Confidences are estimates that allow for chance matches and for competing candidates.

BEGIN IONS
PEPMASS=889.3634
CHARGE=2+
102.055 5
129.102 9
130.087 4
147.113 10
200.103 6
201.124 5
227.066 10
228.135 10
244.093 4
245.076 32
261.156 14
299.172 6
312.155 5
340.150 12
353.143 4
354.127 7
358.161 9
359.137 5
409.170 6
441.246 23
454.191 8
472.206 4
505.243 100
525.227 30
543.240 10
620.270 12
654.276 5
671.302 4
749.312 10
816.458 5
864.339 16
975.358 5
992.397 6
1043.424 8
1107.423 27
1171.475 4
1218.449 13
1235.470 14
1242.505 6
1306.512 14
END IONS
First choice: EDLNAQDQDEDPM(ox)NK, high
Formula: C69H108N20O33S | Error: +0.8 ppm | Intensity explained: 87% | Taxon: Danio rerio | Measured neutral mass: 1776.712 Da
Peak identities: a1 at 102.055, y1-H2O at 129.102, y1-NH3 at 130.087, y1 at 147.113, internal AQ at 200.103, b2-H2O at 227.066, internal LN at 228.135, internal QD at 244.093, b2 at 245.076, y2 at 261.156, internal LNA at 299.172, b3-H2O at 340.150, b3 at 358.161, internal PM(ox)N at 359.137, y4-CH4SO at 441.246, b4-H2O at 454.191, b4 at 472.206, y4 at 505.243, b5-H2O at 525.227, b5 at 543.240, y5 at 620.270, b6-NH3 at 654.276, b6 at 671.302, y6 at 749.312, y7 at 864.339, y8 at 992.397, y9-CH4SO at 1043.424, y9 at 1107.423, y10-NH3 at 1218.449, y11 at 1306.512

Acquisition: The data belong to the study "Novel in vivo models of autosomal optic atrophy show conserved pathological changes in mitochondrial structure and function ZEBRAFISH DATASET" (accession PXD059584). Derived from Danio rerio. Experimental condition: material: larval heads. The protein sample was treated with trypsin for digestion. Instrument = Q Exactive. Note that fragments of known charge are reported as if singly charged.